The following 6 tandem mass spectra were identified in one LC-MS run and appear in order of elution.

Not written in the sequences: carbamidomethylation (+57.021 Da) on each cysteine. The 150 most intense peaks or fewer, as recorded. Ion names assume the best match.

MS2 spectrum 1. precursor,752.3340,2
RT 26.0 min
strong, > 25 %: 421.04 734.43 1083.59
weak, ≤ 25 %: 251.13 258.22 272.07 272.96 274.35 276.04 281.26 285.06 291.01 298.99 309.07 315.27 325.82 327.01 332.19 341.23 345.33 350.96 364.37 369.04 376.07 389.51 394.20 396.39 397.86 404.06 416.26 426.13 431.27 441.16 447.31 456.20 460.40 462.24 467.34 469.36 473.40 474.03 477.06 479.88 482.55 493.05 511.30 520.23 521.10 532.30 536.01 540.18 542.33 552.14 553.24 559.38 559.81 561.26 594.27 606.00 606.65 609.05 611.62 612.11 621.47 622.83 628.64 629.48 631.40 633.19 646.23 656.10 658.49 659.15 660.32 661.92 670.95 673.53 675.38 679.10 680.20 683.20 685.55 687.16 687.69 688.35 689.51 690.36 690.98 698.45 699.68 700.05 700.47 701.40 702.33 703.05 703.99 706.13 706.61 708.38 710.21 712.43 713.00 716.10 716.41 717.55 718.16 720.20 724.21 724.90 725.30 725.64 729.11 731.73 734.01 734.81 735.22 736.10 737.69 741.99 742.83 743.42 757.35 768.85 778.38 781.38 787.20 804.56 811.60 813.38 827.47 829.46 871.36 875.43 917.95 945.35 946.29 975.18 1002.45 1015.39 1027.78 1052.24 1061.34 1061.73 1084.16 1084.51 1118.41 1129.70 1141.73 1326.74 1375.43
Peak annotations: 875.43 y9, 743.42 prec-18(2+), 675.38 y7, 688.35 y15(2+), 658.49 y7-17, 700.47 b8, 473.40 y5, 426.13 b5-17, 804.56 y8, 315.27 b3, 345.33 y3, 829.46 b9, 416.26 y4, 701.40 b8 13C, 274.35 y2
Call: QGEAGGEAESDGAAVR (secure)
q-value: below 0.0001
Taxon: Prymnesium parvum

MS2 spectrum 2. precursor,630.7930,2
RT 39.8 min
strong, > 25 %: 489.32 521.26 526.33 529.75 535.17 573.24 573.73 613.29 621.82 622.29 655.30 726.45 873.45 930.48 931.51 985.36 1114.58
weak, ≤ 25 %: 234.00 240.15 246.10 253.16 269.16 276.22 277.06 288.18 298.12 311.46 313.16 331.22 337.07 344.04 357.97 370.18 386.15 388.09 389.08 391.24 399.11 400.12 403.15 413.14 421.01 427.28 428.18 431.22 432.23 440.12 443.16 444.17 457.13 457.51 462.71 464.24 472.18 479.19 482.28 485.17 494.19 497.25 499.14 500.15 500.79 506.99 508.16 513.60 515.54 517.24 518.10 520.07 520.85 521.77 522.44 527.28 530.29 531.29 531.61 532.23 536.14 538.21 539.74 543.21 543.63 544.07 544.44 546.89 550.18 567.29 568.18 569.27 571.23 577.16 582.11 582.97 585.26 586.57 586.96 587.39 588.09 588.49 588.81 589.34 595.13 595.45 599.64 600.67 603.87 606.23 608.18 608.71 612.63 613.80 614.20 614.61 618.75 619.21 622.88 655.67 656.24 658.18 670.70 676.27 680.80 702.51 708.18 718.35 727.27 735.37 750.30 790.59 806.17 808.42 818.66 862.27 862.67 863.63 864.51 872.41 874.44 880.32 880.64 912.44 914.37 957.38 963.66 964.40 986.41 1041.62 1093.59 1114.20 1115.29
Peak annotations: 930.48 y8, 726.45 y6, 621.82 prec-18(2+), 873.45 y7, 931.51 y8 13C, 526.33 y4, 573.24 y10(2+), 1114.58 b10, 529.75 y9(2+), 655.30 y5, 985.36 b9, 535.17 b5, 388.09 b4, 276.22 y2, 735.37 b7, 370.18 b4-18, 986.41 b9 13C, 872.41 b8, 606.23 b6, 517.24 b5-18, 536.14 b5 13C, 313.16 b3-18, 718.35 b7-17, 727.27 y6 13C, 874.44 y7 13C, 527.28 y4 13C, 912.44 y8-18, 331.22 b3
Call: DSQGFAEHIEK (secure)
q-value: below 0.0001
Taxon: Prymnesium parvum

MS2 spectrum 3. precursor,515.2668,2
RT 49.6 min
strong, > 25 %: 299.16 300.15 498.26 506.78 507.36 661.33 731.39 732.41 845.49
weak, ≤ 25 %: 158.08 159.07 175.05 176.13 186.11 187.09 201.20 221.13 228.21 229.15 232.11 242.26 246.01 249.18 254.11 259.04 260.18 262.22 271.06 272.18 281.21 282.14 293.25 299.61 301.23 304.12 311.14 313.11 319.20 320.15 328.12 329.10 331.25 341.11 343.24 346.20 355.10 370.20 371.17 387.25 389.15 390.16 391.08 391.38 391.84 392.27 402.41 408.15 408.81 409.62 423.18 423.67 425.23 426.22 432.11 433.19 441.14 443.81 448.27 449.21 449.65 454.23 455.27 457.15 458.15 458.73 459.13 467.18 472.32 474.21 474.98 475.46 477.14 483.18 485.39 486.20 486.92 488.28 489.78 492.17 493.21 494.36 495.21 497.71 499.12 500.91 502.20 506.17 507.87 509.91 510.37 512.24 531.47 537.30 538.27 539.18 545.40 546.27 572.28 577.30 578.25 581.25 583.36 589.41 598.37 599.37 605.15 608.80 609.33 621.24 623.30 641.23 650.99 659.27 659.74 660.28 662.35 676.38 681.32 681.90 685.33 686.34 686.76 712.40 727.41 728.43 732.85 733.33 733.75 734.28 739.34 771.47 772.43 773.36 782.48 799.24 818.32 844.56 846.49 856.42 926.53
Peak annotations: 299.16 b3, 731.39 y6, 370.20 b4, 186.11 b2, 660.28 y5, 271.06 a3, 432.11 y3, 423.18 y7(2+), 175.05 y1, 304.12 y2, 581.25 b6-17, 598.37 b6, 467.18 b5-18
Call: NALADIQER (secure)
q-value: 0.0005
Taxon: Prymnesium parvum

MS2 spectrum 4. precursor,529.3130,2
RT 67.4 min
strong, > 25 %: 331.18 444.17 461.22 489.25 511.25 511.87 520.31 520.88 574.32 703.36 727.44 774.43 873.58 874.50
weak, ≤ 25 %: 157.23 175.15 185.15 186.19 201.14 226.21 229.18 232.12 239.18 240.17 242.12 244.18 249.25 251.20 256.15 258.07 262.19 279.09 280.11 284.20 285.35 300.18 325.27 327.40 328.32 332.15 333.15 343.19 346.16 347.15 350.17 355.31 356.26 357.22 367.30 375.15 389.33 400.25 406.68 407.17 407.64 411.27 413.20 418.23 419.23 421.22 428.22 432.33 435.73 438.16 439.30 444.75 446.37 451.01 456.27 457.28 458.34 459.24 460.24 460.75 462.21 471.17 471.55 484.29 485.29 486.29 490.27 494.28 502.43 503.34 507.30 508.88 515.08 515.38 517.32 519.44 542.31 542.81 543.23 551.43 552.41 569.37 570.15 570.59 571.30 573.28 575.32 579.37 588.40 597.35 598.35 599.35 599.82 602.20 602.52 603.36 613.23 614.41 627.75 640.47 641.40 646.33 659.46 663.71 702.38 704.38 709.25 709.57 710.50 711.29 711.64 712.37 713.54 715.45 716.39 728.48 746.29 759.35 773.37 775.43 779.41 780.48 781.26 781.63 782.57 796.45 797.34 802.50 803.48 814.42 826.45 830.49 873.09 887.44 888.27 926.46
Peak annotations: 331.18 y3, 873.58 y9, 727.44 b8, 520.31 prec-18(2+), 874.50 y9 13C, 489.25 y5, 802.50 y8, 418.23 y4, 569.37 b6, 185.15 b2, 640.47 b7, 456.27 b5, 157.23 a2, 244.18 y2, 728.48 b8 13C, 715.45 y7, 814.42 b9, 796.45 b9-18, 256.15 b3, 490.27 y5 13C, 803.48 y8 13C, 641.40 b7 13C, 343.19 b4, 419.23 y4 13C, 400.25 y4-18, 716.39 y7 13C, 325.27 b4-18, 226.21 y2-18
Call: AIASLLASSPK (secure)
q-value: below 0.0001
Taxon: Prymnesium parvum

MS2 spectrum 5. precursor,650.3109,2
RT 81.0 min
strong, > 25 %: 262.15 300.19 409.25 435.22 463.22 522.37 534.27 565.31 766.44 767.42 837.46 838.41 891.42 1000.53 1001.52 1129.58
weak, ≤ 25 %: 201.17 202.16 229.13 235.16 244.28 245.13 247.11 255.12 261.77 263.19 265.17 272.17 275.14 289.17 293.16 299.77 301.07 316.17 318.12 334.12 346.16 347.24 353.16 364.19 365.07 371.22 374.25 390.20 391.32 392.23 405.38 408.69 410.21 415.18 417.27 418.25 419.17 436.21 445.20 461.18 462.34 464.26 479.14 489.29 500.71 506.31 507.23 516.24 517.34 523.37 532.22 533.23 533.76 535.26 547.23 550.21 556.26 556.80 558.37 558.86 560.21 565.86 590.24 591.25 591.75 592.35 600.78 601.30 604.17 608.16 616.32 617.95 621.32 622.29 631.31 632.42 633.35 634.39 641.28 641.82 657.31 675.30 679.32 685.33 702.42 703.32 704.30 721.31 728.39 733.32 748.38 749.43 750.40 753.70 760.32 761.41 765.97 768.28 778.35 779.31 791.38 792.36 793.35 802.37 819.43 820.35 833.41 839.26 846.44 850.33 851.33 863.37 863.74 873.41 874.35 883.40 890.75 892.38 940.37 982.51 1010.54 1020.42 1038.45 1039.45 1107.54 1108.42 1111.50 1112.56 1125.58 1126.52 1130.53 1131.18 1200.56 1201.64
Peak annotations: 409.25 y3, 837.46 y7, 766.44 y6, 1000.53 y8, 522.37 y4, 1129.58 y9, 534.27 b5, 1001.52 y8 13C, 891.42 b8, 262.15 y2, 838.41 y7 13C, 565.31 y9(2+), 300.19 b3, 463.22 b4, 767.42 y6 13C, 435.22 a4, 1038.45 b9, 1130.53 y9 13C, 778.35 b7, 641.28 prec-18(2+), 410.21 y3 13C, 892.38 b8 13C, 1039.45 b9 13C, 506.31 a5, 523.37 y4 13C, 633.35 y5-18, 535.26 b5 13C, 600.78 y10(2+), 1200.56 y10, 779.31 b7 13C, 516.24 b5-18, 873.41 b8-18, 464.26 b4 13C, 445.20 b4-18, 1201.64 y10 13C, 1125.58 b10, 392.23 y3-17, 760.32 b7-18, 631.31 b6-18, 245.13 y2-17, 1126.52 b10 13C, 1107.54 b10-18, 819.43 y7-18, 748.38 y6-18, 391.32 y3-18, 272.17 a3, 1111.50 y9-18, 820.35 y7-18 13C, 874.35 b8-18 13C, 517.34 b5-18 13C, 749.43 y6-18 13C, 1108.42 b10-18 13C, 761.41 b7-18 13C
Call: VAEYADEIFSR (secure)
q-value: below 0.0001
Taxon: Prymnesium parvum

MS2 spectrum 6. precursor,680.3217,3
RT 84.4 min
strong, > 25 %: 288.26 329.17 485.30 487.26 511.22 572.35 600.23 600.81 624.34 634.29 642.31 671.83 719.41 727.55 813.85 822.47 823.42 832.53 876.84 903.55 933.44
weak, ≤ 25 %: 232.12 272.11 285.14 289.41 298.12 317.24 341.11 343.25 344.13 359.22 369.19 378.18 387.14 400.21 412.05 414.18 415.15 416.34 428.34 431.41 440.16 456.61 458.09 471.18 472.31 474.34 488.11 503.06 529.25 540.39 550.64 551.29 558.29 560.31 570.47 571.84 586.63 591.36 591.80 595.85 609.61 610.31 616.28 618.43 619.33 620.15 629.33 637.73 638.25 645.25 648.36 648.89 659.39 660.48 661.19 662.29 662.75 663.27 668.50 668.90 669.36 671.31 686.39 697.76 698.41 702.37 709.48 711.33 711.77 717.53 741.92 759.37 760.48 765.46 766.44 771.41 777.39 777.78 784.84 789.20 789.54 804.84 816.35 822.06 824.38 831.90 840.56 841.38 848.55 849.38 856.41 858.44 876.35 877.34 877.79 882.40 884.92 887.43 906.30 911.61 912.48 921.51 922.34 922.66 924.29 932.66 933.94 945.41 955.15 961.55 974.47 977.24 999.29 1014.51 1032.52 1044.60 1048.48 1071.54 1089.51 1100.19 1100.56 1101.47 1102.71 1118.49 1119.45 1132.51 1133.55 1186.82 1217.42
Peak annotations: 822.47 y7, 813.85 y18(2+), 903.55 y8-18, 600.23 b16-18(2+) or y5-18, 876.84 b21(2+), 487.26 y4, 288.26 y2, 618.43 y5, 702.37 b9, 765.46 y6, 414.18 b5, 359.22 y3, 609.61 b16(2+), 272.11 b3, 921.51 y8, 558.29 b7, 488.11 y4 13C, 645.25 b8, 759.37 b10, 343.25 b4, 619.33 y5 13C, 471.18 b6, 637.73 b17(2+), 816.35 b11, 1118.49 b15, 415.15 b5 13C, 922.34 y8 13C, 1119.45 b15 13C, 760.48 b10 13C
Call: AAEAAGSSGGGGGSTVGFMQALR (secure)
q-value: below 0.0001
Taxon: Prymnesium parvum

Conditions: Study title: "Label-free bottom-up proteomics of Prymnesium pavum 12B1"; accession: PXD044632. Biological source: Prymnesium parvum. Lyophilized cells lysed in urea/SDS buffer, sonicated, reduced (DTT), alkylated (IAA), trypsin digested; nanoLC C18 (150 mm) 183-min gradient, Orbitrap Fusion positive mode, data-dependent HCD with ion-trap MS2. Recorded for this sample: strain: 12B1; material: lyophilized cell pellet; extract: tryptic peptides (urea/SDS lysate). Proteolytic enzyme: trypsin. Tandem mass spectra were obtained on Orbitrap Fusion by means of CID fragmentation. The fragment scans are low resolution (about ±0.5 m/z).